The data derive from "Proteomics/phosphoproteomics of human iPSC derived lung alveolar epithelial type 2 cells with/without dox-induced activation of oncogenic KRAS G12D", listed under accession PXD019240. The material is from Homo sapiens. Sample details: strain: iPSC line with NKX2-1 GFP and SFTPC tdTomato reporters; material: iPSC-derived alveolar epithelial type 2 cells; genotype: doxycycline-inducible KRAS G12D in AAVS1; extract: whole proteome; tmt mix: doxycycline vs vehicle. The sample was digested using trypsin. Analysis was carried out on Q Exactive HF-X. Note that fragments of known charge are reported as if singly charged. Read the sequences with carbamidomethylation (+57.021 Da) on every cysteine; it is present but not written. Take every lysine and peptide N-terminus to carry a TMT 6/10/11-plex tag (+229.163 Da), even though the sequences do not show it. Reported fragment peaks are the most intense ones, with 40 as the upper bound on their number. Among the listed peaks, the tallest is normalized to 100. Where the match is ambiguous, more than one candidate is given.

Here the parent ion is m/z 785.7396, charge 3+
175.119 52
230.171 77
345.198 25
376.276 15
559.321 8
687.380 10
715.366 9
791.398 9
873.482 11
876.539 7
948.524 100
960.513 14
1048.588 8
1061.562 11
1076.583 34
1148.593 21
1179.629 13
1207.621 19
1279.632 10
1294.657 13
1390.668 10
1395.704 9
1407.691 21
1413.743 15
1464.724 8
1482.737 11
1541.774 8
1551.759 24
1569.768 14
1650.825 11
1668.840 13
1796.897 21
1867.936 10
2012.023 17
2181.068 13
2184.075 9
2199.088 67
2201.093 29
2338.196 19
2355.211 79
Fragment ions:
175.119  y1
559.321  y5
687.380  y6
873.482  y8
960.513  y9
1061.562  y10
1148.593  y11
1279.632  y12
1407.691  y13
345.198  b1
948.524  b4
1076.583  b5
1207.621  b6
1294.657  b7
1395.704  b8
1482.737  b9
1569.768  b10
1668.840  b11
1796.897  b12
1867.936  b13
1390.668  y13-NH3
1464.724  b9-H2O
1551.759  b10-H2O
1650.825  b11-H2O
1048.588  a5
1179.629  a6
1541.774  a10
2355.211  precursor
230.171  whole tag
Peptide call: DMKDQMSTSSVQALAER (confidence 99%)
Formula: C91[13C]8H169N25[15N]2O34S2
Mass error: -0.3 ppm
Share of listed intensity explained: 76%
Bond coverage: 12 of 16
Taxon: Homo sapiens
Order not fixed by the main ion series: M2-D4, L14-E16